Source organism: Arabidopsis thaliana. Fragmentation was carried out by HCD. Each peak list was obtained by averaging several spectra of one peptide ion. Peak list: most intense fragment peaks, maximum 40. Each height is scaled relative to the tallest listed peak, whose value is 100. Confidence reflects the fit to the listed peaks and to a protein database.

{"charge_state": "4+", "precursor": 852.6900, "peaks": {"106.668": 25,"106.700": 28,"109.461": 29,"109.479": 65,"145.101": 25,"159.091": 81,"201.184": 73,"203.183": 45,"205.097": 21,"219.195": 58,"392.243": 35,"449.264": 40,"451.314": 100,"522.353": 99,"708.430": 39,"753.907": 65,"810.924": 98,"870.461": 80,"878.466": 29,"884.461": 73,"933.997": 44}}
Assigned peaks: y1 +K[+304.2054] (451.314); y2 +A (522.353); y3 +W (708.430); b1 +[+304.2054]-S (392.243); b2 +G (449.264); b6 (878.466); b11^2+ (753.907); b12^2+ +N (810.924); b13^2+ +F (884.461); b14^2+ +V (933.997); internal FG (205.097); W immonium (159.091)
Matches:
#1 [+304.2054]-SGPFGQIFRPDNFVFGQSGAGNN[+0.9840]WAK[+304.2054], probability 0.40
#2 [+304.2054]-SGPFGQIFRPDNFVFGQ[+0.9840]SGAGNNWAK[+304.2054], probability 0.25
#3 [+304.2054]-SGPFGQIFRPDNFVFGQSGAGN[+0.9840]NWAK[+304.2054], probability 0.20
Localization is not certain.